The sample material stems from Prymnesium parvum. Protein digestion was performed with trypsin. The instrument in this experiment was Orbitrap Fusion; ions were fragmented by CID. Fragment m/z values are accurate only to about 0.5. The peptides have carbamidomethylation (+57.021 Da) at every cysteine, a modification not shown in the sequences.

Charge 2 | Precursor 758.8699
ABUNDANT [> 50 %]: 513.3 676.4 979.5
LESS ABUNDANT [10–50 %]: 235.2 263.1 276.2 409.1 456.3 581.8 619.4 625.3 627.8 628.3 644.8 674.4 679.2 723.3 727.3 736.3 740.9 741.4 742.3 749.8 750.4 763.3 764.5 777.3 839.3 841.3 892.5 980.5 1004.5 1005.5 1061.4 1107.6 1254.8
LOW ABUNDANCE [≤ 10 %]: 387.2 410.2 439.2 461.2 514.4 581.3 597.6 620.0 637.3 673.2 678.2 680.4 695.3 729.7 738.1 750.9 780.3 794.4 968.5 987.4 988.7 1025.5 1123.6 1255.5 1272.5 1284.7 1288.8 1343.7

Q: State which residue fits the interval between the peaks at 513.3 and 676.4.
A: Taking the difference yields 163.1, in agreement with tyrosine (Y), residue mass 163.1.

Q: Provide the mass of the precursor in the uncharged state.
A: It comes to 1515.725 Da, via (m/z − 1.00728) × 2.

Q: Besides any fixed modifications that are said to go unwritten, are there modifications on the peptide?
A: None to report.

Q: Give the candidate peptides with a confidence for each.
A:
1. YVFQSESYGPLAR, 0.99

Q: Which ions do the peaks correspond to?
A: a2 (235.2) | b2 (263.1) | b3 (410.2) | y4-17 (439.2) | y4 (456.3) | y5 (513.3) | y5 13C (514.4) | b5 (625.3) | y11^2 (627.8) | y6 (676.4) | b6-18 (736.3) | prec-18^2 (749.8) | y7 (763.3) | y7 13C (764.5) | b7 (841.3) | y8 (892.5) | y9 (979.5) | y9 13C (980.5) | b8-17 (987.4) | b8 (1004.5) | b9 (1061.4) | y10 (1107.6)

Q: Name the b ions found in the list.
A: b2, b3, b5, b7, b8 and b9.

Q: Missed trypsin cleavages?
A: There are none.

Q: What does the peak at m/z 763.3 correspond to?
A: The peak at m/z 763.3 comes from y7, that is, the last 7 residues (SYGPLAR), charge 1+.

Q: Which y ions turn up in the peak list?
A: y4, y5, y6, y7, y8, y9, y10 and y11.